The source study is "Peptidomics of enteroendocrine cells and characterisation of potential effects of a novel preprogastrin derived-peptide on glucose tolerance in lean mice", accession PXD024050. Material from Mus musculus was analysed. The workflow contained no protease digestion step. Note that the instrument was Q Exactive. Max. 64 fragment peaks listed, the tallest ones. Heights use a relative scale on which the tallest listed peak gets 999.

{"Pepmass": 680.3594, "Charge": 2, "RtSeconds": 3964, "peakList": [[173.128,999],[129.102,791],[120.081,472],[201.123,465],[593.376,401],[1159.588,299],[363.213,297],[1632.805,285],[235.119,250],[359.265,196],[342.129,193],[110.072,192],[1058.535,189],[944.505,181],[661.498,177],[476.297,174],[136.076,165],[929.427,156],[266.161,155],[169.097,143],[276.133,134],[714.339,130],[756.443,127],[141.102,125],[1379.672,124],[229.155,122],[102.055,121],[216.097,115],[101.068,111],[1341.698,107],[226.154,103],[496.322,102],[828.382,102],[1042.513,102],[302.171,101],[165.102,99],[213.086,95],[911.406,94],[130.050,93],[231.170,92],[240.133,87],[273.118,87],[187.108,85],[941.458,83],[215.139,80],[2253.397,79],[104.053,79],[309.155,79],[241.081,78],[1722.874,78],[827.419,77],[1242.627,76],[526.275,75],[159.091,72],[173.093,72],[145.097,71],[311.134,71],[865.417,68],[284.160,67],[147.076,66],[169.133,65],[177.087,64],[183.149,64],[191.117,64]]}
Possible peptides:
* SLTNGMYPHKLV (99%)
Modified residues: none
Monoisotopic mass: 1358.7017 Da
Precursor mass error: +1.9 ppm
Share of listed intensity explained: 43%
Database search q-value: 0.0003
Taxon: Mus musculus
Observed mass: 1358.704 Da
Order not fixed by the main ion series: S1-L2, G5-M6
Fragment matches: 104.053 imm(M), 110.072 imm(H), 136.076 imm(Y), 173.128 a2, 201.123 b2, 231.170 y2, 273.118 int(TNG), 284.160 b3-18, 302.171 b3, 359.265 y3, 363.213 int(PHK), 476.297 int(PHKL), 496.322 y4, 526.275 int(YPHK), 593.376 y5, 756.443 y6, 944.505 y8, 1058.535 y9, 1159.588 y10, 1242.627 b11